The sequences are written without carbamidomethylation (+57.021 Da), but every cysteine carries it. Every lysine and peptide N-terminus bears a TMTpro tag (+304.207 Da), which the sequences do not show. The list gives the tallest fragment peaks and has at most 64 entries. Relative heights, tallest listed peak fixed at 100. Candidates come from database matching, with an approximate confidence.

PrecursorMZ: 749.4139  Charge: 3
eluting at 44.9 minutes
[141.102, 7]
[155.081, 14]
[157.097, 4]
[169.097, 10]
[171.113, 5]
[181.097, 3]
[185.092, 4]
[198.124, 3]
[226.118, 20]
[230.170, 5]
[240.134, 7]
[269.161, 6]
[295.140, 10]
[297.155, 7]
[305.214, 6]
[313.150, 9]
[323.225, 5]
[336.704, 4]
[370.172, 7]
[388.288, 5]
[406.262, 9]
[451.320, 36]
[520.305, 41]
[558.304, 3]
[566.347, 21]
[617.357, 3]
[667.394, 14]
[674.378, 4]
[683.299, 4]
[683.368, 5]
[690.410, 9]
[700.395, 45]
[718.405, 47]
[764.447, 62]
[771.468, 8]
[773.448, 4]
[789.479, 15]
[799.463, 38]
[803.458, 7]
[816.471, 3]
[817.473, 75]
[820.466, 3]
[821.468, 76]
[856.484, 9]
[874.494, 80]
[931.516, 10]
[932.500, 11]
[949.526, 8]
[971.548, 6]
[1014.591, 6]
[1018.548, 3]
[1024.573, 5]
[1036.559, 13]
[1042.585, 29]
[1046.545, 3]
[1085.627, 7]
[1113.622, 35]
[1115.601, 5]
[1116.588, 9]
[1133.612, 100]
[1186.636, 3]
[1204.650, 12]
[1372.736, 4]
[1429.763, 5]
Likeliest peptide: TNPTVGPAAPSQGPTDK (prob. 99%)
Precursor error: -0.0 ppm; Cleavages seen: 16 of 16; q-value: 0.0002; Source protein: SLIT-ROBO Rho GTPase-activating protein 1 (Srgap1, F1M287); Residues the ladder does not order: none
Ion assignments:
int(PA-28) 141.102
int(GP) 155.081
int(VG) 157.097
int(PA) 169.097
int(PS) 185.092
int(GPA) 226.118
int(PAA) 240.134
int(NPT-18) 295.140
int(GPAA) 297.155
whole tag 305.214
int(NPT) 313.150
int(PSQG) 370.172
b1 406.262
y1 451.320
b2 520.305
y8-18^2 558.304
y2 566.347
b3 617.357
y3 667.394
a4 690.410
b4-18 700.395
b4 718.405
y4 764.447
a5 789.479
b5-18 799.463
y5-18 803.458
b5 817.473
y5 821.468
b6-18 856.484
b6 874.494
y6-18 931.516
y6-17 932.500
y6 949.526
b7 971.548
a8 1014.591
y7-18 1018.548
b8-18 1024.573
y7 1036.559
b8 1042.585
a9 1085.627
b9 1113.622
y8-18 1115.601
y8-17 1116.588
y8 1133.612
y9-18 1186.636
y9 1204.650
y11 1372.736
y12 1429.763

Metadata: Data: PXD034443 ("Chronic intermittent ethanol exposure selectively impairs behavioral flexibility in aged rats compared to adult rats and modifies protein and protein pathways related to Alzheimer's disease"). The sample material stems from Rattus norvegicus. Conditions of this sample: material: hippocampus; time: young adult (8 weeks old at start); tmt mix: ethanol gavage and water gavage rats; fraction: 24. The digesting enzyme was trypsin. MS/MS acquired on Q Exactive HF.